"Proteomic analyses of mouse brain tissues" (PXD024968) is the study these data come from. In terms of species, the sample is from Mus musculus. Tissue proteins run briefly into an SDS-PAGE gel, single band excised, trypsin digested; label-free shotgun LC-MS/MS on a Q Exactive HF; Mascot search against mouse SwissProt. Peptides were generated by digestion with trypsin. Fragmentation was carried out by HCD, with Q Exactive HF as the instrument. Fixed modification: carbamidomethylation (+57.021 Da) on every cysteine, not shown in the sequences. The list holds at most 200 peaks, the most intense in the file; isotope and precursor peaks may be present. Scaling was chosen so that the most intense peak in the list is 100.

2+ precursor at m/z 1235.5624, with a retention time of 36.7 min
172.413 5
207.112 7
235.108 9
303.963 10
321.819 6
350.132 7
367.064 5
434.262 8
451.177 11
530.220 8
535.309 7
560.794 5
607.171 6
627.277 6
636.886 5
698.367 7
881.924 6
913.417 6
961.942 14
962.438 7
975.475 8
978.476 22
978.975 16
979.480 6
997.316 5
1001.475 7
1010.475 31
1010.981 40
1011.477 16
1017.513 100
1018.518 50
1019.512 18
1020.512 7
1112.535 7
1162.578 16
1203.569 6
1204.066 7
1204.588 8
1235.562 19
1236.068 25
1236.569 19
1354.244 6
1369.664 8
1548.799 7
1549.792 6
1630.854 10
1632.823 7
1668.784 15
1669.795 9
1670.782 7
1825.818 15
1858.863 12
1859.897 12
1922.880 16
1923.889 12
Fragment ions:
  434.262 y4
  535.309 y5
  698.367 y6
  975.475 y8
  1112.535 y9
  1369.664 y11
  1825.818 y15
  913.417 y15²⁺
  1922.880 y16
  961.942 y16²⁺
  1010.475 y17²⁺
  235.108 b2
  350.132 b3
  451.177 b4
  978.476 y17-CH4SO²⁺
  1001.475 y17-H2O²⁺
  530.220 b5-H2O
  627.277 b6-H2O
  207.112 a2
  1235.562 prec²⁺
  962.438 y16²⁺ M+1
  978.975 y17-CH4SO²⁺ M+1
  979.480 y17-CH4SO²⁺ M+2
  1010.981 y17²⁺ M+1
  1011.477 y17²⁺ M+2
  1236.068 prec²⁺ M+1
  1236.569 prec²⁺ M+2
  1923.889 y16 M+1
Best hit: SFDTPPPPM[Oxidation]DEKHNYYTSISK
How sure: 99%
Formula: C110H160N26O37S | Intensity explained: 51% | Bond coverage: 11 of 20 | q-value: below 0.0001 | Protein's organism: Mus musculus